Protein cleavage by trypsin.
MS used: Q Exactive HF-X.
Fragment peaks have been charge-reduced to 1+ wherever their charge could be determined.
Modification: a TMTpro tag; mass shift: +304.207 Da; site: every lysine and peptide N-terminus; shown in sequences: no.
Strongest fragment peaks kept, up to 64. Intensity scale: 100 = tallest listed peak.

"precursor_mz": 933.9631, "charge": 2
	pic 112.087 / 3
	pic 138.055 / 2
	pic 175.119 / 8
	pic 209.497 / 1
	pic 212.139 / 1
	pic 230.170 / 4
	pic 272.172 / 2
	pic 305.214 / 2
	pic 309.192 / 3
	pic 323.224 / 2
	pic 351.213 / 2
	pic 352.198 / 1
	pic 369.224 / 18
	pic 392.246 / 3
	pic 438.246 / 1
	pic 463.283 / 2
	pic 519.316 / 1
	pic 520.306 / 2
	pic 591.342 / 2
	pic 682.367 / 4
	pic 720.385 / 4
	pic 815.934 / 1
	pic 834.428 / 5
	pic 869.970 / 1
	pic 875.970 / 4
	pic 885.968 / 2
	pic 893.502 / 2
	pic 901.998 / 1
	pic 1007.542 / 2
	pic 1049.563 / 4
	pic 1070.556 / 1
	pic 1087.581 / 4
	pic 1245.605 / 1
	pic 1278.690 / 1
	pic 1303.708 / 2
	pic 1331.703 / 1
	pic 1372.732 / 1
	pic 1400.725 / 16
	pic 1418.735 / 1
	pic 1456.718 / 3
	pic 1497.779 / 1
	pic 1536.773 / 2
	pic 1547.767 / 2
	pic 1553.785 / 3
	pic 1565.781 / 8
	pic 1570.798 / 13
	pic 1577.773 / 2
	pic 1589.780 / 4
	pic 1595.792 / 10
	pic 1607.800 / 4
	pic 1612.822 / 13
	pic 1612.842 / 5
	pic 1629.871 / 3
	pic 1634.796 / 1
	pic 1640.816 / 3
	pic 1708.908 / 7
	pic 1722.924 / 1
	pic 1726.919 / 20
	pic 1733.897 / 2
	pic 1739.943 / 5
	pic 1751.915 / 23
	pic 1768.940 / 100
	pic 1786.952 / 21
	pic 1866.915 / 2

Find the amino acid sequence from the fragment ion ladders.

Neutral precursor mass: 1865.912 Da, from m/z 933.9631 at charge 2+.

y series, C-terminal end first, starting from the mass of water plus a proton (19.018):
y1 175.119: +156.101 = R
y2 272.172: +97.053 = P
y3 369.224: +97.052 = P
Difference between MH+ and the last y ion: 1497.69 = a gap (residues unknown)

Stepping through the b ions from the N-terminus, beginning from a proton (1.007):
b1 392.246: +391.239 = S with the terminal +304.21
b2 463.283: +71.037 = A
b3 520.306: +57.023 = G
b4 591.342: +71.036 = A
b5 720.385: +129.043 = E
b6 834.428: +114.043 = N
b8 1087.581: +253.153 = maybe P + R; order not shown
b10 1331.703: +244.122 = maybe F + P, or L/I + M; order not shown

Given the precursor mass, the b ion at 1331.703 and the y ion at 369.224 break bonds that are 167.00 apart: S(+79.97)

These singly charged ions give only part of the sequence: SAGAEN(253.153 Da)(244.122 Da)S[+79.9663]PPR.

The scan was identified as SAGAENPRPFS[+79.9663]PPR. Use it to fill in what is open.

253.153: PR, 253.154 by calculation
244.122: PF, 244.121 by calculation
The peptide's calculated mass is 1865.911 Da.

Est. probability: 0.99
Matched peaks: {"R-NH3 immonium": 112.087, "y1": 175.119, "y2": 272.172, "cleaved tag": 305.214, "y3-H2O": 351.213, "y3-NH3": 352.198, "y3": 369.224, "b1": 392.246, "y4-H3PO4": 438.246, "b2": 463.283, "b3": 520.306, "b4": 591.342, "y6-H3PO4": 682.367, "b5": 720.385, "b6": 834.428, "y9-H3PO4": 1049.563, "b8-NH3": 1070.556, "b8": 1087.581, "a10": 1303.708, "b10": 1331.703, "b11-H3PO4": 1400.725, "b12-H3PO4": 1497.779, "precursor": 1866.915}